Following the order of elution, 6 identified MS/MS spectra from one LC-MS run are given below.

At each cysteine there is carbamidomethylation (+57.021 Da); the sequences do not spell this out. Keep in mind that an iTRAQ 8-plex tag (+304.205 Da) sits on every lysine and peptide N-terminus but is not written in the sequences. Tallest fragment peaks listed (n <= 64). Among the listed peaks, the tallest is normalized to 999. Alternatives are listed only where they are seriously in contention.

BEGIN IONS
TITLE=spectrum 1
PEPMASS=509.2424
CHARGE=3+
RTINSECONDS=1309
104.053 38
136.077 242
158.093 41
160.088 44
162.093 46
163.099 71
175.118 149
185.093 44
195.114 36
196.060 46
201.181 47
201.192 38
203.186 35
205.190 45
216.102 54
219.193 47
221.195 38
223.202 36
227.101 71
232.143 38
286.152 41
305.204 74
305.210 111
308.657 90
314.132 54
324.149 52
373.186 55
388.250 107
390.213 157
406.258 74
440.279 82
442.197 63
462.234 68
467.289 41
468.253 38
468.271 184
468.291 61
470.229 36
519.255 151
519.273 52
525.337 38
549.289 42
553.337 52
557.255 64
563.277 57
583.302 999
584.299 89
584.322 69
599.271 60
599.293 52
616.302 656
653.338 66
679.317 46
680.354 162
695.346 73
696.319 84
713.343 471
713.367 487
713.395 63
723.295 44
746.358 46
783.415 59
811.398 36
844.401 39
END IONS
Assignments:
- 175.12: y1
- 232.14: y2
- 462.23: y4
- 563.28: y5
- 723.30: y6
- 406.26: b1
- 553.34: b2
- 158.09: y1-17
- 525.34: a2
- 136.08: Imm-Y
- 305.21: cleaved tag
Match: TFYSCTTEGR 90%

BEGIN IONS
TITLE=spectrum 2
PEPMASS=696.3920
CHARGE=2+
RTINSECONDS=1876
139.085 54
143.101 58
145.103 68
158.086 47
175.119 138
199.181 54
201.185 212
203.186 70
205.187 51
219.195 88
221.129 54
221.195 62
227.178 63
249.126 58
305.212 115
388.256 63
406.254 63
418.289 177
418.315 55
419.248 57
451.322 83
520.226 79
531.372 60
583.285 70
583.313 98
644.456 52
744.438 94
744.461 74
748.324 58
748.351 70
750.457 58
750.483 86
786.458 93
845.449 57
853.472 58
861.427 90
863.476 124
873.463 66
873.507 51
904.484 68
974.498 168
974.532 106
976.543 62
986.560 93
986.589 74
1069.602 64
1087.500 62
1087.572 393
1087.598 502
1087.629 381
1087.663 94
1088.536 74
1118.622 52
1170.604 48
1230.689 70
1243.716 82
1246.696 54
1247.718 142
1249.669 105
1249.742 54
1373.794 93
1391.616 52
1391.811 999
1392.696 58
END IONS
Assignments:
- 175.12: y1
- 744.44: y7
- 873.46: y8
- 986.56: y9
- 406.25: b1
- 863.48: b5
- 976.54: b6
- 1118.62: b8
- 845.45: b5-18
- 1391.81: parent
- 305.21: cleaved tag
Match: TLESQLAAVR 90%

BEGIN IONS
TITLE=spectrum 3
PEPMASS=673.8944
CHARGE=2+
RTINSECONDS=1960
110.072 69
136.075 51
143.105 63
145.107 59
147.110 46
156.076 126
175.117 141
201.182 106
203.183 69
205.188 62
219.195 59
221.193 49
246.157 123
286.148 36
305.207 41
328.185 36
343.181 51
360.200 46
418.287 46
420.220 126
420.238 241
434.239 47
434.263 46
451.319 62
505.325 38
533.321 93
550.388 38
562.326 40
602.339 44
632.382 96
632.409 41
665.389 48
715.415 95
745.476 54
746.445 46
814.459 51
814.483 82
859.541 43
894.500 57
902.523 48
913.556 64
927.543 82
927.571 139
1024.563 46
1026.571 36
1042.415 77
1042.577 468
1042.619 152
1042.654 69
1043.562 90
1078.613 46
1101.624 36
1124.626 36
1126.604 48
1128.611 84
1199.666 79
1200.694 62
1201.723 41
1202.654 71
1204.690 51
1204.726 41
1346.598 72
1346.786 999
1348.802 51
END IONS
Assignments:
- 175.12: y1
- 360.20: y3
- 715.42: y6
- 814.48: y7
- 927.57: y8
- 420.24: b1
- 533.32: b2
- 632.38: b3
- 745.48: b4
- 505.33: a2
- 665.39: parent-17^2
- 1346.79: parent
Match: DIVLLEQGR 99%

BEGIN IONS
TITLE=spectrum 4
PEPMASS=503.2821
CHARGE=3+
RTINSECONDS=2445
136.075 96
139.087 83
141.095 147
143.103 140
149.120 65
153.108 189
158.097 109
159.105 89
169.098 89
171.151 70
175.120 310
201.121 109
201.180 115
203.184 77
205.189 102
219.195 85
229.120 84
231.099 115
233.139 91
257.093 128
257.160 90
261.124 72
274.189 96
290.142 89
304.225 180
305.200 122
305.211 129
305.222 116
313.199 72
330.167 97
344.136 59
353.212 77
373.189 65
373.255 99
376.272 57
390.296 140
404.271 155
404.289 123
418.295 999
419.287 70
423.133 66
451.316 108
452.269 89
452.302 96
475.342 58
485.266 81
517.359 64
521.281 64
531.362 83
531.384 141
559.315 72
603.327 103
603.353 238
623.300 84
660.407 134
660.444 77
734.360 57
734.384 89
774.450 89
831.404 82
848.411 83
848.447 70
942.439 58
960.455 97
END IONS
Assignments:
- 175.12: y1
- 274.19: y2
- 373.26: y3
- 603.35: y5
- 734.38: y6
- 418.30: b1
- 531.38: b2
- 257.16: y2-17
- 485.27: y4-17
- 831.40: y7-17
- 960.46: y8-17
- 390.30: a1
- 330.17: int. TEV
Match: LLENMTEVVR 99%

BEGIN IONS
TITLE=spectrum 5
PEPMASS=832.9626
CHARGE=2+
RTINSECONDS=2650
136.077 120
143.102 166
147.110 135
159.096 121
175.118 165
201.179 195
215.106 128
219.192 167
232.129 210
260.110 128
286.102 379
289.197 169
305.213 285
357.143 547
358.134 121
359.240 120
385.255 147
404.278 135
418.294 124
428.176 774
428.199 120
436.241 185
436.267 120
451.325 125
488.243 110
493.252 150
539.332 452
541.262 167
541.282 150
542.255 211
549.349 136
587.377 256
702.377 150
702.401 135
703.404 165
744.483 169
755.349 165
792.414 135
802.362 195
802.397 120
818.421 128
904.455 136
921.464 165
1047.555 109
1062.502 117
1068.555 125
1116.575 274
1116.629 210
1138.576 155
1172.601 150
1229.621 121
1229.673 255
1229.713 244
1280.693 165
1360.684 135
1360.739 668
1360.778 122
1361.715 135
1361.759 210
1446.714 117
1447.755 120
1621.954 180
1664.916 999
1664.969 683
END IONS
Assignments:
- 175.12: y1
- 385.26: y3
- 744.48: y6
- 1229.67: y11
- 792.41: b5
- 921.46: b6
- 1068.56: b7
- 1280.69: b9
- 305.21: cleaved tag
Match: MLGGEEFLVPLR 90%

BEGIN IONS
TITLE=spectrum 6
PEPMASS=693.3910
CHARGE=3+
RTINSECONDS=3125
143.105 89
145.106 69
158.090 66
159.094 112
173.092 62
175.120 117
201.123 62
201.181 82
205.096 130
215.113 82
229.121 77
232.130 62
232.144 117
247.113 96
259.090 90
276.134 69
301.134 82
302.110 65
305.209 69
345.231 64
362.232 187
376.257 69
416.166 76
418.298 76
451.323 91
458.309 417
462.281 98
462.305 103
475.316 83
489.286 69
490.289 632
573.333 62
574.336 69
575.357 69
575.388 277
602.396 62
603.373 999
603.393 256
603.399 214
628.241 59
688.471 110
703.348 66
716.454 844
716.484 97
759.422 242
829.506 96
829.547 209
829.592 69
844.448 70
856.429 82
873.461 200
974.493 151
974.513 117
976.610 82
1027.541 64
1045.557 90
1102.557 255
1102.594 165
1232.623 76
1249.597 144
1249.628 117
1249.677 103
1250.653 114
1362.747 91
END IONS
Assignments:
- 175.12: y1
- 232.14: y2
- 345.23: y3
- 458.31: y4
- 573.33: y5
- 759.42: y6
- 873.46: y7
- 974.51: y8
- 1045.56: y9
- 1102.56: y10
- 1249.63: y11
- 362.23: b1
- 490.29: b2
- 603.37: b3
- 716.45: b4
- 829.55: b5
- 976.61: b6
- 158.09: y1-17
- 215.11: y2-17
- 856.43: y7-17
- 1027.54: y9-18
- 1232.62: y11-17
- 462.31: a2
- 575.39: a3
- 688.47: a4
- 173.09: int. AT
- 201.12: int. DL-28
- 205.10: int. FG
- 229.12: int. DL
- 276.13: int. FGA
- 159.09: Imm-W
Match: GQLLIFGATNWDLIGR 99%

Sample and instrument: In terms of species, the sample is from Felis catus. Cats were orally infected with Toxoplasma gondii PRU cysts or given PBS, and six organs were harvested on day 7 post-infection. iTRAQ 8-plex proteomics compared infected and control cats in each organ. Recorded for this sample: time: 7 days post-infection. Digest: trypsin. Source instrument: TripleTOF 5600.